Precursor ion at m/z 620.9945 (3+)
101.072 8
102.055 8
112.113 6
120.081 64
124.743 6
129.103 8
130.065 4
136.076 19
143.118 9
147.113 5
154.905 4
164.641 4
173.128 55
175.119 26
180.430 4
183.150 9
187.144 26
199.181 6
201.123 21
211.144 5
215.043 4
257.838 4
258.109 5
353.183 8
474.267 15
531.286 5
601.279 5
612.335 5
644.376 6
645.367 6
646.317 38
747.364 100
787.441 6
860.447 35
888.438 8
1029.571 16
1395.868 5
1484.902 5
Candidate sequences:
1) EQIVAAFEIITGDEAVR 99%
PTMs: none; Chemical formula: C82H133N21O28; Calculated mass: 1859.9629 Da; Intensity explained: 56%; Bonds covered: 8 of 16; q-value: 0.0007; Protein match: Succinate--CoA ligase [ADP-forming] subunit beta, mitochondrial (Tb10.6k15.3250, Q38AM2); Observed mass: 1859.962 Da
Ion assignments:
mz,ion
175.119,y1+
474.267,y4+
646.317,y6+
747.364,y7+
860.447,y8+
258.109,b2+
612.335,b6+
888.438,b8+
353.183,b3-H2O+
102.055,a1+
101.072,Imm-Q
120.081,Imm-F

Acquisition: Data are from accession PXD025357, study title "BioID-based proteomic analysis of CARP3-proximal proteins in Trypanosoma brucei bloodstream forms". The sample under study is from Trypanosoma brucei. Experimental condition: material: cells; time: bloodstream form. Proteins were proteolysed with trypsin. Acquired on Q Exactive. Processing: isotope clusters collapsed and converted to charge 1; other peaks left as measured.